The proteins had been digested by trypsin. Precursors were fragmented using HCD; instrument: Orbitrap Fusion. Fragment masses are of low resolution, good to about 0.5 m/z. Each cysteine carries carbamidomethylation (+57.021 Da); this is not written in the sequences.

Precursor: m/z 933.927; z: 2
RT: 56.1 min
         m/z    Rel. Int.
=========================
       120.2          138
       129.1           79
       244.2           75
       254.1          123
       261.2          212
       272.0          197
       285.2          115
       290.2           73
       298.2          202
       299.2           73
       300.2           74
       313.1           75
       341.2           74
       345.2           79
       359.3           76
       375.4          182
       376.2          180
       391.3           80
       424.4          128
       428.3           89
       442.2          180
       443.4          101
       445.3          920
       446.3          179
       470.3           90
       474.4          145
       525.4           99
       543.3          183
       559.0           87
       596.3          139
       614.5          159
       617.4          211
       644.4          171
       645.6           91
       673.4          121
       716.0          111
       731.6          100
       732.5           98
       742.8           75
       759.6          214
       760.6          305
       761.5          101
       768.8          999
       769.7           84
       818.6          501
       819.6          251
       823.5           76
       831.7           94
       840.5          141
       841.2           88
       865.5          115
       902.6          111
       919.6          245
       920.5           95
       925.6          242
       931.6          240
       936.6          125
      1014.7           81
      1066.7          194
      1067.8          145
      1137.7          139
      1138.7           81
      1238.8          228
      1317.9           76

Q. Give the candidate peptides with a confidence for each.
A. DSSFNGTNLISNGDPSNK, 99%

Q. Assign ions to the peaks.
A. y4 = 445.3; y8 = 818.6; y8+i = 819.6; b9-NH3 = 919.6; y9 = 931.6; y2 = 261.2; y6 = 617.4; y5-NH3 = 543.3; y4+i = 446.3; F immonium = 120.2; b9 = 936.6; y14^2 = 716.0; y7 = 731.6; b9-NH3+i = 920.5; y4-NH3 = 428.3; y1-H2O = 129.1; b8 = 823.5; y2-NH3 = 244.2; b3 = 290.2